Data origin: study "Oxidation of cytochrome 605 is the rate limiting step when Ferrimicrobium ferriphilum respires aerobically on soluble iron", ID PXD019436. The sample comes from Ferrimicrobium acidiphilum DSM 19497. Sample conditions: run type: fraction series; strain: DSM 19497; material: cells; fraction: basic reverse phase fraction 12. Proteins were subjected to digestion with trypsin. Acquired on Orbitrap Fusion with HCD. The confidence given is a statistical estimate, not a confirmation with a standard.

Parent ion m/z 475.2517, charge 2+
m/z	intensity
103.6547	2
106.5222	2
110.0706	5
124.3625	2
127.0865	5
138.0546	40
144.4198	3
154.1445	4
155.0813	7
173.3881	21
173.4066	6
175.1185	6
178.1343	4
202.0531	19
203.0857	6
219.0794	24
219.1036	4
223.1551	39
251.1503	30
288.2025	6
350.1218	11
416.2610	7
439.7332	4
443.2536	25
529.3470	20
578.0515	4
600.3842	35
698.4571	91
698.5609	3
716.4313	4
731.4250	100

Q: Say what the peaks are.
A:
155.0813  b2-CH4SO
175.1185  y1
219.0794  b2
288.2025  y2
350.1218  b3
416.2610  y3
439.7332  y7²⁺
443.2536  precursor-CH4SO²⁺
529.3470  y4
600.3842  y5
731.4250  y6

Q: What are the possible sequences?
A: AM[+15.9949]MALQLR
P(correct): 99%
Lower-ranked matches: -

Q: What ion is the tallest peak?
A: m/z 731.4250 represents y6, namely the last 6 residues (MALQLR), charge 1+.

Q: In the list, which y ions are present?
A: y1, y2, y3, y4, y5, y6 and y7.

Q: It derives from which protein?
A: Carboxymethylenebutenolidase (clcD1, A0A0D8FWP9), residues 76 to 83.

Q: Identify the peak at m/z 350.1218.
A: The ion b3 gives the peak at m/z 350.1218; it corresponds to the first 3 residues (AMM), charge 1+.